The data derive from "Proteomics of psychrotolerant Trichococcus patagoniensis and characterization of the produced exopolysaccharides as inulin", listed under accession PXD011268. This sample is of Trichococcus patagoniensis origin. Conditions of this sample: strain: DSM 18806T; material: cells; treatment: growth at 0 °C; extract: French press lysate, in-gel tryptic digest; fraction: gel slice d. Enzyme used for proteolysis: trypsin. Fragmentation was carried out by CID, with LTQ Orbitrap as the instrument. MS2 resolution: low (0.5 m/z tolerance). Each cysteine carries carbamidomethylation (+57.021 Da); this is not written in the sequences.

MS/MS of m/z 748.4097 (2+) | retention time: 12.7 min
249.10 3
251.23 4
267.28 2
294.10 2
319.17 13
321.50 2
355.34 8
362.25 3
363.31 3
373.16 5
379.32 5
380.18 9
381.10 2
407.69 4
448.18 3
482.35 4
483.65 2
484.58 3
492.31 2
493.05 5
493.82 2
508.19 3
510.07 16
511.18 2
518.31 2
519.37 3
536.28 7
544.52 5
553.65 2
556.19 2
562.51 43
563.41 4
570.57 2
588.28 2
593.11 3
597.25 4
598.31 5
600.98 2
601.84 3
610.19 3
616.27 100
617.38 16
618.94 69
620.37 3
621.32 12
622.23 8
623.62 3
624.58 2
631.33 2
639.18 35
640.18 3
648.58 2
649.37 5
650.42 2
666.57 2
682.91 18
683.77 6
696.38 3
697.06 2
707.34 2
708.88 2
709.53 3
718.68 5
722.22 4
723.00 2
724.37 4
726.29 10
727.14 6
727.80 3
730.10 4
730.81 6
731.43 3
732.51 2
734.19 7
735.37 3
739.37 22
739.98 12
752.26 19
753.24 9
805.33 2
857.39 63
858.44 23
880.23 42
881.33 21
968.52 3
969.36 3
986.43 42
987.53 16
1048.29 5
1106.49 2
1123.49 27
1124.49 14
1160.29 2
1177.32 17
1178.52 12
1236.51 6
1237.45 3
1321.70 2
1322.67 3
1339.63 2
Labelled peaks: y3 = 319.17, y4 = 448.18, y6 = 616.27, y8 = 857.39, y9 = 986.43, y10 = 1123.49, y10++ = 562.51, y11 = 1236.51, y11++ = 618.94, y12++ = 682.91, b3 = 373.16, b4 = 510.07, b5 = 639.18, b6 = 752.26, b7 = 880.23, b10 = 1177.32, y6-H2O = 598.31, y7-H2O = 726.29, y9-H2O = 968.52, y9-NH3 = 969.36, b4-H2O = 492.31, b4-NH3 = 493.05, b5-H2O = 621.32, precursor-H2O++ = 739.37, b4 isotope = 511.18, y6 isotope = 617.38, b5 isotope = 640.18, y7-H2O isotope = 727.14, b6 isotope = 753.24, y8 isotope = 858.44, b7 isotope = 881.33, y9 isotope = 987.53, y10 isotope = 1124.49, b10 isotope = 1178.52, y11 isotope = 1237.45
First choice: MKLHELKPAEGSR (confidence 99%)
Chemical formula: C64H110N20O19S
Monoisotopic mass: 1494.7977 Da
Error: +4.8 ppm
Backbone bonds with an ion: 9 of 12
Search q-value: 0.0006
Organism: Trichococcus patagoniensis
Order not fixed by the main ion series: P8-A9, G11-R13